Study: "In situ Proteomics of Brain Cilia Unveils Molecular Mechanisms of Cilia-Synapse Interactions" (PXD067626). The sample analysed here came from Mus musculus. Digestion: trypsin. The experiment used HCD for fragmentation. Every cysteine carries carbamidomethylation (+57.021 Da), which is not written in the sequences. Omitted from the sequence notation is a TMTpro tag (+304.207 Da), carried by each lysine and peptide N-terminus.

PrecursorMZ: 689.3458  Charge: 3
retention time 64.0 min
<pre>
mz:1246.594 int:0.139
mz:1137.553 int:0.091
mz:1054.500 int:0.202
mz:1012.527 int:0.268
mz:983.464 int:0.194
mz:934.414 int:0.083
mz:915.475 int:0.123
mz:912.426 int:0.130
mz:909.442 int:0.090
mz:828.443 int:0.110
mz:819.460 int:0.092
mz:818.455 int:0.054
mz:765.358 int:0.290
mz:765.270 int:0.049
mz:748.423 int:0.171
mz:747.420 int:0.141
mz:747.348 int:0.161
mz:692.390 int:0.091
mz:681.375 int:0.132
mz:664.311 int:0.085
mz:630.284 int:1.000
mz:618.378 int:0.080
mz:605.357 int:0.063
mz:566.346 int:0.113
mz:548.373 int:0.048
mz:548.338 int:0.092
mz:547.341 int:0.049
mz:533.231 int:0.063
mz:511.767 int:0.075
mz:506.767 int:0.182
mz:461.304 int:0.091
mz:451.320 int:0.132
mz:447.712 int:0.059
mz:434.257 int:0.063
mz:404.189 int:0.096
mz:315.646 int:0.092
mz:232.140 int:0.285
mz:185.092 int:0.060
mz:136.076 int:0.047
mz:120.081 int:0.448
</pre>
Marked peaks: 451.32 is y1, 566.35 is y2, 681.38 is y3, 828.44 is y4, 915.48 is y5, 1012.53 is y6, 506.77 is y6^2, 434.26 is b1, 664.31 is b3, 765.36 is b4, 912.43 is b5, 983.46 is b6, 1054.50 is b7, 548.34 is y2-H2O, 747.35 is b4-H2O, 185.09 is PS internal, 120.08 is immonium F
Ranking:
* EDDTFAAPSFDDK [almost certain, 99%]
PTMs: only the fixed ones
Calculated mass: 2065.0137 Da
Precursor mass error: +0.9 ppm
Backbone bonds with an ion: 11 of 12
Protein match: Diacylglycerol kinase delta (Dgkd, E9PUQ8)
Taxon: Mus musculus
Observed mass: 2065.016 Da